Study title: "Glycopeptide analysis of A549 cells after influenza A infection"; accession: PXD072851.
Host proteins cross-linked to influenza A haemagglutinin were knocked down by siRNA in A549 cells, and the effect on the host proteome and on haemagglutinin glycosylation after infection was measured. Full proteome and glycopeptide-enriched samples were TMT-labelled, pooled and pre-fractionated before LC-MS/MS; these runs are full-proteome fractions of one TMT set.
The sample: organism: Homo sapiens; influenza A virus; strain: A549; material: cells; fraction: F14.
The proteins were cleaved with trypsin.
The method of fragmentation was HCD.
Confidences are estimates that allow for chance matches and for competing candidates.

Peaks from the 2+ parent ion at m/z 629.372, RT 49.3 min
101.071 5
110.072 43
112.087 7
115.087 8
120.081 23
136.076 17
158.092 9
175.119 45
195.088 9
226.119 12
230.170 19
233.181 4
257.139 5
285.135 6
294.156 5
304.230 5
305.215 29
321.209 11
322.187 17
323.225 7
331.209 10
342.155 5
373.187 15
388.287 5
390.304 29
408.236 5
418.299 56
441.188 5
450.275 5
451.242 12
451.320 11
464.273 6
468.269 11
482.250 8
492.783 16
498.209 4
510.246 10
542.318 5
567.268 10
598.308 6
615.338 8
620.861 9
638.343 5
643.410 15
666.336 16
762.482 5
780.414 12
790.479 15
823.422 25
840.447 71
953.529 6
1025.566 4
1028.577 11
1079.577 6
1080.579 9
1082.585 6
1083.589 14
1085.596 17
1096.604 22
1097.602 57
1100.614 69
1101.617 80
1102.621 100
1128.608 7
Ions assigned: y1 (175.119), y3 (331.209), y4 (468.269), y5 (615.338), y7 (840.447), b1 (418.299), b3 (643.410), b4 (790.479), b5++ (464.273), b6++ (492.783), b7++ (542.318), y1-NH3 (158.092), y4-NH3 (451.242), y5-NH3 (598.308), y7-NH3 (823.422), a1 (390.304), a4 (762.482), prec-NH3++ (620.861), int HGV (294.156), int FHG (342.155), int PQF (373.187), int PQFH (510.246), int PQFHG (567.268), int PQFHGV (666.336), imm(Q) (101.071), imm(H) (110.072), imm(R-NH3) (112.087), imm(F) (120.081), intact tag (305.215)
Top hit: (tmtpro)-LPQFHGVR
Confidence in the match: 99%
Cleavages seen: 6 of 7; Protein: ORM1-like protein 2 (ORMDL2, Q53FV1); Location: 139-146; Precursor neutral mass: 1256.729 Da; Residues whose order the peaks leave open: P2-Q3